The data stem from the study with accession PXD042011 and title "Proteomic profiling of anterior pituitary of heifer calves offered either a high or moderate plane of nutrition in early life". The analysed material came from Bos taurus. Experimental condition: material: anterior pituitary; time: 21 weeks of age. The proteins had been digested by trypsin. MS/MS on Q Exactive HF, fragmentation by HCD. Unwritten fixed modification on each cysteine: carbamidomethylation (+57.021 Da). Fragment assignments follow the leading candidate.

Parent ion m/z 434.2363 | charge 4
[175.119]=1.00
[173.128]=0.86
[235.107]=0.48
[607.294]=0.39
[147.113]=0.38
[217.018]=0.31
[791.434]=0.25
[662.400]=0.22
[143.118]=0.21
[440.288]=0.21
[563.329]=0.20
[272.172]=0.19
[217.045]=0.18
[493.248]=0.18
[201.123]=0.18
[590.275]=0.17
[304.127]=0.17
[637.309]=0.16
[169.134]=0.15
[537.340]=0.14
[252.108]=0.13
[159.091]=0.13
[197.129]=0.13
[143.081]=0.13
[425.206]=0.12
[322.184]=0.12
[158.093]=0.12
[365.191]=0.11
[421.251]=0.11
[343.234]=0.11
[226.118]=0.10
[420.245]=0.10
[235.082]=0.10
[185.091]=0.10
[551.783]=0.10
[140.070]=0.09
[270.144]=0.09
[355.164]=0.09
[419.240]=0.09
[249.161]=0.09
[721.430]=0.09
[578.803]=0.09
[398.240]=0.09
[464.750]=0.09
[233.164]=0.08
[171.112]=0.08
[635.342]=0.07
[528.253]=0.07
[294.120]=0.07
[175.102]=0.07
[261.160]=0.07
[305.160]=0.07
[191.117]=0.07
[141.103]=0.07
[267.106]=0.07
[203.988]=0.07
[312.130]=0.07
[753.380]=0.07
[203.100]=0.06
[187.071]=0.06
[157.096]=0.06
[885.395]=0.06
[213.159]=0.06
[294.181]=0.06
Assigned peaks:
- y1 +K, 147.113
- y3 +PV, 343.234
- y4 +P, 440.288
- y5 +P, 537.340
- y7 +PS, 721.430
- y9 3+ +DK, 322.184
- b3 +LNH, 365.191
- b4 +Y, 528.253
- b7 +LED, 885.395
Peptide: LNHYLEDKPSPPPVK 0.90
Chemical formula: C80H124N20O23
Precursor error: +0.7 ppm
Cleavages seen: 9 of 14
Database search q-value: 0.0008
Protein match: Exocyst complex component 8 (EXOC8, A4IF89)
Position in protein: 363-377
Taxon: Bos taurus
Order not fixed by the main ion series: L1-H3, L5-E6, P9-S10, P13-V14